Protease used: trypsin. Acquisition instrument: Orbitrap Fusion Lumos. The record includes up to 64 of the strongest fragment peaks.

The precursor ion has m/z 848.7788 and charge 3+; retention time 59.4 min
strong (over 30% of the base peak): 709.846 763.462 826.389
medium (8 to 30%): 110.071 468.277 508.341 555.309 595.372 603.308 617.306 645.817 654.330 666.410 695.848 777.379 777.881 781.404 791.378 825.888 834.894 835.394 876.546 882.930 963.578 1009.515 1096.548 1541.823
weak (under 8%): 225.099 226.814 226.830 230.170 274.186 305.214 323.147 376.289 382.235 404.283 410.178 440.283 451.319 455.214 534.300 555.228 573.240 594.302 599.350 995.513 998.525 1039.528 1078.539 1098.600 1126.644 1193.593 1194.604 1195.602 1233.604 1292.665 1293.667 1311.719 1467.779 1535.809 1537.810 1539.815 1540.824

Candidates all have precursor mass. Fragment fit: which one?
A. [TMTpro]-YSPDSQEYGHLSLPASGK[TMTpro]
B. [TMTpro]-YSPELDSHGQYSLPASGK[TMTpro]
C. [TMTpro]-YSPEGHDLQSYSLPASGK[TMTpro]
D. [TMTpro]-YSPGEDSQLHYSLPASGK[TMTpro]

Choose B, [TMTpro]-YSPELDSHGQYSLPASGK[TMTpro]. Match counts for b and y ions: 13 for A, 23 for B, 16 for C and 15 for D.

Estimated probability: 0.99
Annotated peaks: 110.071 immonium H | 225.099 int(SH) | 305.214 tag ion | 323.147 int(HGQ) | 382.235 y5++ | 410.178 int(SHGQ) | 440.283 a1 | 451.319 y1 | 455.214 int(PELD) | 468.277 b1 | 508.341 y2 | 555.309 b2 | 595.372 y3 | 617.306 b8++ | 645.817 b9++ | 666.410 y4 | 709.846 b10++ | 763.462 y5 | 781.404 b4 | 791.378 b11++ | 825.888 b12-H2O++ | 826.389 b12-H2O++ M+1 | 834.894 b12++ | 835.394 b12++ M+1 | 876.546 y6 | 882.930 b13-NH3++ | 963.578 y7 | 995.513 y16++ | 1009.515 b6 | 1078.539 b7-H2O | 1096.548 b7 | 1126.644 y8 | 1233.604 b8 | 1311.719 y10 | 1535.809 y12